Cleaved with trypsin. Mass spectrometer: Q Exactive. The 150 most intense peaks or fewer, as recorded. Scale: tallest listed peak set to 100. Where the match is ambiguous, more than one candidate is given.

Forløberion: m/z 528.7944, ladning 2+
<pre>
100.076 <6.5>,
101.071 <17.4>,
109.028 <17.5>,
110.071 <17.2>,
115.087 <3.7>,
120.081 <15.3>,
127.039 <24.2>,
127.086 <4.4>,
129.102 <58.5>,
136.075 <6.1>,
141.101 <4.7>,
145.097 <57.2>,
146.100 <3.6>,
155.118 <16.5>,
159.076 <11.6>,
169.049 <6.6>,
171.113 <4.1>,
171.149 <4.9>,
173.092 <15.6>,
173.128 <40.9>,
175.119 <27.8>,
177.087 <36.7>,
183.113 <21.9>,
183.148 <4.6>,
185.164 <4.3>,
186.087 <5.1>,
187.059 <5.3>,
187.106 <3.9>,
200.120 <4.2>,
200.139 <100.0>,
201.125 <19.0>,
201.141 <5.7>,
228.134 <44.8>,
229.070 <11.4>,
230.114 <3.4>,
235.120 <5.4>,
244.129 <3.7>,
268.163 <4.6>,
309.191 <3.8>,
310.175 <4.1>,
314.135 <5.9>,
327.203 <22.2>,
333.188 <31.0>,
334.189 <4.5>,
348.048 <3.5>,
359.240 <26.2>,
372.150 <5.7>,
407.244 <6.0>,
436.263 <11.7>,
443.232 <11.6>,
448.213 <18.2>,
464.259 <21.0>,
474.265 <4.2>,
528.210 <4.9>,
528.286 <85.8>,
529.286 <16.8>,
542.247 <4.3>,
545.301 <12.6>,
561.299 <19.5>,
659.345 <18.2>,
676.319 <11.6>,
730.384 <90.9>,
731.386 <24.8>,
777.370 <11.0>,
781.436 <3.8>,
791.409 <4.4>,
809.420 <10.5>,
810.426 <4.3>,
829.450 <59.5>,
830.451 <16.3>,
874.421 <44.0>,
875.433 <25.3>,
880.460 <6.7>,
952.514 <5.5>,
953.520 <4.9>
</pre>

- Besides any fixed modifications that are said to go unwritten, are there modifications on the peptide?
  The answer is no.

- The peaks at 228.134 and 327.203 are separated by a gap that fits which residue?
  Difference 99.069, in line with valine (V) (residue mass 99.068).

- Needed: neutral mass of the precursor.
  1055.574 Da, the result of (m/z minus 1.00728) times 2.

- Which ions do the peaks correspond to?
  175.119 is y1 +R, 359.240 is y3 +LA, 474.265 is y4 +D, 545.301 is y5 +A, 659.345 is y6 +N, 730.384 is y7 +A, 829.450 is y8 +V, 228.134 is b2 +NL, 327.203 is b3 +V, 309.191 is b3-H2O, 310.175 is b3-NH3, 200.139 is a2, 372.150 is int ANAD, 201.141 is a2 13C, 731.386 is y7 13C, 830.451 is y8 13C

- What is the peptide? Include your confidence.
  NLVANADLAR
Reliability: confident, 99%

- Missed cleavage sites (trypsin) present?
  No.